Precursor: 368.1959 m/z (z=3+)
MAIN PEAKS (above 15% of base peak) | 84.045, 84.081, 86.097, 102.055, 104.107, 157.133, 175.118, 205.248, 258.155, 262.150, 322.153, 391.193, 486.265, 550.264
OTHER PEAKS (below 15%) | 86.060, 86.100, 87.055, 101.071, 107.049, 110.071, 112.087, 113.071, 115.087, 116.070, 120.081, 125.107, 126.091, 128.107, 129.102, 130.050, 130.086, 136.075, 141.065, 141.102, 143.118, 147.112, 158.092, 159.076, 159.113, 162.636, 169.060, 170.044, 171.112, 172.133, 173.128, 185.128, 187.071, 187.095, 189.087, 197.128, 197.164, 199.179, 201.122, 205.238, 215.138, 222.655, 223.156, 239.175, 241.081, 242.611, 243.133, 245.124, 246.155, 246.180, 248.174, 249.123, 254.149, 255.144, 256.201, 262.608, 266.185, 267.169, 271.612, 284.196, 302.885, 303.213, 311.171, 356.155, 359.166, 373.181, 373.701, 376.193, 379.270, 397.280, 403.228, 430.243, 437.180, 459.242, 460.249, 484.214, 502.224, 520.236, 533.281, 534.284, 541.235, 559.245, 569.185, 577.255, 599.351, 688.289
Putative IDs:
1) (ac)-KLLEGEESR: likely, 75%
2) K(ac)LLEGEESR: long shot, 5%
Neutral mass: 1101.566 Da
Marked peaks, taking the likeliest candidate: Imm-E-H2O (84.05) | Imm-K-NH3 (84.08) | b1++ (86.06) | Imm-L/I (86.10) | Imm-E (102.06) | Imm-R-NH3 (112.09) | a1 (143.12) | y1-NH3 (158.09) | b1 (171.11) | y1 (175.12) | y3-H2O++ (187.10) | y2-NH3 (245.12) | a2 (256.20) | y2 (262.15) | b2-H2O (266.19) | b2-NH3 (267.17) | b2 (284.20) | y3-H2O (373.18) | b3-H2O (379.27) | y3 (391.19) | b3 (397.28) | y4-H2O (502.22) | y4 (520.24) | y5-H2O (559.25) | y5 (577.26) | y6-H2O (688.29)

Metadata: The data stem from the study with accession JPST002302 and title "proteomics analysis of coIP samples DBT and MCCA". The analysed material came from Mus musculus. Sample conditions: treatment: anti-MCCA antibody pull-down. Proteins were subjected to digestion with trypsin. Instrument = Q Exactive; fragmentation = HCD.